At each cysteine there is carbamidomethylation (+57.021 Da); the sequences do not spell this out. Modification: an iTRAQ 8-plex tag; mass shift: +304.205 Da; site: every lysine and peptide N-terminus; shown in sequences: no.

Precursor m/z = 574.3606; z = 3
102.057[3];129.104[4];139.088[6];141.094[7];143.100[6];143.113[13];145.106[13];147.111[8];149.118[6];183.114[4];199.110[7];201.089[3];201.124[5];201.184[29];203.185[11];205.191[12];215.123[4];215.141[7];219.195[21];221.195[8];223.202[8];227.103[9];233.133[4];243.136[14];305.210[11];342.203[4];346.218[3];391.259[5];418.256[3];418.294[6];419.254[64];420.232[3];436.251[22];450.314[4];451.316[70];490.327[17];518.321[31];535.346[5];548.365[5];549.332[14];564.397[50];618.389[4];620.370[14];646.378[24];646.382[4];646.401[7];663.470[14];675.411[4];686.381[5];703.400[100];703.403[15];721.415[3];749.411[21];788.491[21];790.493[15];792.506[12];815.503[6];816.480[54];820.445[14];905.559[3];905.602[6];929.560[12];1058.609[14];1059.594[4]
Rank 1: NVQGIIEVLK
Probability: 99%
Modified residues: only the fixed ones
Molecular formula: C64[13C]14H137N19[15N]2O21
Mass error: -6.3 ppm
Explained intensity: 45%
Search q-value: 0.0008
Protein: PROP1-like PPR domain-containing protein (LRPPRC, A0ABI7XU63)
Location: 454-463
Observed mass: 1720.060 Da
Stretches of unproven order: none
Annotation: 451.316 -> y1 +K | 564.397 -> y2 +L | 663.470 -> y3 +V | 792.506 -> y4 +E | 905.602 -> y5 +I | 419.254 -> b1 +N | 518.321 -> b2 +V | 646.382 -> b3 +Q | 703.403 -> b4 +G | 816.480 -> b5 +I | 929.560 -> b6 +I | 1058.609 -> b7 +E | 686.381 -> b4-17 | 391.259 -> a1 | 490.327 -> a2 | 618.389 -> a3 | 788.491 -> a5 | 342.203 -> internal-IEV | 305.210 -> intact tag

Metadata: The biological source of the sample is Felis catus. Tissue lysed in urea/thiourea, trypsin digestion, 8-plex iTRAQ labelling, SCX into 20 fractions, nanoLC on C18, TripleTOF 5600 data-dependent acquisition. Sample conditions: time: 7 days post-infection. Protein cleavage by trypsin. Measurements were performed with TripleTOF 5600 as the instrument.